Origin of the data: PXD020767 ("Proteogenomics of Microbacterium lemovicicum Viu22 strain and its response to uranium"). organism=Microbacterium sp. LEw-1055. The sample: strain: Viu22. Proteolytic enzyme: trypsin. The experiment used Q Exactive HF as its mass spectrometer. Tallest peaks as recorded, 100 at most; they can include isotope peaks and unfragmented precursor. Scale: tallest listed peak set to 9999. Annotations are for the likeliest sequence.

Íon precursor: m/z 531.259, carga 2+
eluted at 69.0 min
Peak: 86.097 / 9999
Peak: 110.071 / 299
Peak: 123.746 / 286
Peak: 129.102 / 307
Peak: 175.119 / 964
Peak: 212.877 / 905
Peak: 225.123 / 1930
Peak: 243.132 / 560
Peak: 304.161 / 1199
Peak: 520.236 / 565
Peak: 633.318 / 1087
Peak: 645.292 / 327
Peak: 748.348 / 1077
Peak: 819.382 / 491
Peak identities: 175.119 y1, 304.161 y2, 520.236 y4, 633.318 y5, 748.348 y6, 819.382 y7, 243.132 b2, 225.123 b2-H2O, 86.097 immonium L/I
Leading candidate: [Acetyl]-SIADISEER
ID confidence: 99%
Other possibilities: none in contention
Modified residues: acetylation on the N-terminus; Molecular formula: C43H72N12O19; Theoretical neutral mass: 1060.5037 Da; Precursor neutral mass: 1060.503 Da; Order not fixed by the main ion series: S1-I2, S6-E7